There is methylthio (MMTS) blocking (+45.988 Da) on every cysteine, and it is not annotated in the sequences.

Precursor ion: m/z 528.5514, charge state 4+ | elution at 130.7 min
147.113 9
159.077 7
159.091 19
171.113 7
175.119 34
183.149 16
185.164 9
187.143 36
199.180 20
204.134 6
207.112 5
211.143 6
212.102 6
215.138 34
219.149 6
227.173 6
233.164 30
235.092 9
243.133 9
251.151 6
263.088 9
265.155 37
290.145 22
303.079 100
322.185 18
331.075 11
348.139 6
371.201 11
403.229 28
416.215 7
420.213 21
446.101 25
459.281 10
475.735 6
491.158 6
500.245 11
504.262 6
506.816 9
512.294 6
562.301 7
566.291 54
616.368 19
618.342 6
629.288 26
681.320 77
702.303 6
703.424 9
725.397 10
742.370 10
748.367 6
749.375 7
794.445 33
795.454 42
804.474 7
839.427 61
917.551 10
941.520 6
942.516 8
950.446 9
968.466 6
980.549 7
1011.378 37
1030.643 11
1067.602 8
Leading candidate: LKHPNILTLIEPLEEHSK
Estimated confidence: 0.99
Also possible: none
Mods: none; Elemental formula: C96H159N25O28; Calculated monoisotopic mass: 2110.1786 Da; Precursor error: -1.0 ppm; Cleavages seen: 10 of 17; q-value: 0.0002; Taxon: Saccharomyces cerevisiae; Measured neutral mass: 2110.176 Da
Matched peaks: 147.113 -> y1+, 371.201 -> y3+, 420.213 -> y7++, 459.281 -> b8++, 475.735 -> y8-H2O++, 500.245 -> y4+, 506.816 -> b9-H2O++, 629.288 -> y5+, 703.424 -> b6+, 742.370 -> y6+, 839.427 -> y7+, 917.551 -> b8+, 968.466 -> y8+, 1030.643 -> b9+

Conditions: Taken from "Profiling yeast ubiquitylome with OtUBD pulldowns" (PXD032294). The sample was prepared from Saccharomyces cerevisiae. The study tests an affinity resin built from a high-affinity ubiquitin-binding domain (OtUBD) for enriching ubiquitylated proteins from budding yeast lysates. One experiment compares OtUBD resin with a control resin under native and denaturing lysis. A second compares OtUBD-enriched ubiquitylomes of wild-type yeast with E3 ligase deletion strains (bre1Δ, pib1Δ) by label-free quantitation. Sample details: material: whole cell lysate, affinity pulldown eluate; medium: YPD; time: mid-exponential phase. The digest was prepared with trypsin. Instrument used: Q Exactive.